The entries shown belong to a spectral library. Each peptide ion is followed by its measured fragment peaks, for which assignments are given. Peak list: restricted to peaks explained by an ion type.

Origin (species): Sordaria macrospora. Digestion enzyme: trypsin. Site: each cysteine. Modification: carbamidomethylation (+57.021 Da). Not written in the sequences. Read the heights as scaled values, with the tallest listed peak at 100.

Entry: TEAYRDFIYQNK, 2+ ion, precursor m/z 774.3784
129.102 92 y1-H2O
130.087 24 y1-NH3
136.075 63 imm. Y
147.113 37 y1
203.102 30 a2
231.098 32 b2
243.145 10 y2-H2O
244.128 30 y2-NH3
261.156 88 y2
292.129 26 internal YQ
302.135 13 b3
371.205 21 y3-H2O
372.188 34 y3-NH3
389.214 16 y3
535.246 6 y4-NH3
552.275 43 y4
736.325 20 b6
855.397 4 a7
883.397 40 b7
996.475 100 b8
1159.543 30 b9
1287.592 20 b10
Match confidence: 99%

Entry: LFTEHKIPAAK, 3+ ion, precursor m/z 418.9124
110.071 15 imm. H
120.081 100 imm. F
129.102 41 y1-H2O
130.086 15 y1-NH3
141.102 2 internal PA-CO
147.113 22 y1
169.097 4 internal PA
200.138 6 y2-H2O
218.150 25 y2
233.164 25 a2
240.133 5 internal PAA
261.160 4 b2
266.161 4 internal HK
289.186 3 y3
368.155 4 internal TEH
382.742 22 y7++
386.239 34 y4
438.259 4 y8-H2O++
496.254 4 internal TEHK
497.786 19 y9++
499.320 12 y5
562.318 8 y10-H2O++
627.425 10 y6
738.392 5 b6-H2O
756.404 10 b6
764.481 7 y7
893.526 2 y8
1141.635 35 y10
Match confidence: 99%

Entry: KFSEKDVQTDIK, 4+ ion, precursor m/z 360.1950
101.071 5 imm. Q
102.055 6 imm. E
120.081 26 imm. F
129.102 100 y1-H2O
130.086 42 y1-NH3
147.113 66 y1
187.108 27 internal DV-CO
207.113 3 internal FS-CO
215.103 3 internal DV
217.082 10 internal SE
235.107 3 internal FS
242.185 5 y2-H2O
244.127 3 internal KD
259.145 7 b2-NH3
260.197 75 y2
276.171 8 b2
357.213 3 y3-H2O
363.203 7 b3
368.187 8 b6++
375.223 24 y3
409.211 4 b7-NH3++
460.204 9 internal SEKD
474.238 3 b4-H2O
476.273 22 y4
492.244 12 b4
587.301 10 y5-NH3
603.313 3 b5-NH3
620.335 9 b5
717.351 11 b6-H2O
718.341 4 b6-NH3
735.362 12 b6
834.432 20 b7
Match confidence: 99%